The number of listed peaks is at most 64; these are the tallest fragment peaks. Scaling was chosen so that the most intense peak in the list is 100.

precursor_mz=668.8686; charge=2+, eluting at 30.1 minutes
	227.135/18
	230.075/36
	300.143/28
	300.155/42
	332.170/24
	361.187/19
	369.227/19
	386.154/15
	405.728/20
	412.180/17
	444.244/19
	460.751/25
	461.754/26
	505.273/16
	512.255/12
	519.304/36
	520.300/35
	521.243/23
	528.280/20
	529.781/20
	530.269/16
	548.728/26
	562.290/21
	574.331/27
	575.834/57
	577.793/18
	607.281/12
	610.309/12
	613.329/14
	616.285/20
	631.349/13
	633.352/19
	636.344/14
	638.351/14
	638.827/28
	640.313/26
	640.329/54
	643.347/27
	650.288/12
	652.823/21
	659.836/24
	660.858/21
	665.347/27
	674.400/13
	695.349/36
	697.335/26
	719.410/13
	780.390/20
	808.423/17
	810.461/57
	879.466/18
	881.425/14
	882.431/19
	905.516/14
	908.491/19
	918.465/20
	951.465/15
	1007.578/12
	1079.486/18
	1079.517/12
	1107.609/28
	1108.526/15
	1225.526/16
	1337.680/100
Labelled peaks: 574.331 [y5+] | 810.461 [y7+] | 405.728 [y7++] | 519.304 [y9++] | 575.834 [y10++] | 633.352 [y11++] | 300.155 [b3+] | 460.751 [y8-H2O++]
Best hit: ADLVQHVLTNAR
Estimated confidence: fairly confident, 90%
Alternatives: nothing close
Monoisotopic mass: 1335.7259 Da
Share of listed intensity explained: 19%
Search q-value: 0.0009
Order taken from the database: V4-Q5, H6-V7, L8-R12

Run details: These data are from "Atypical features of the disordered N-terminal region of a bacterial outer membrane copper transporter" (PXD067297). Organism(s): Caulobacter vibrioides NA1000. The sample: strain: NA1000; medium: PYE. Digestion: trypsin. Spectrometer: timsTOF Pro.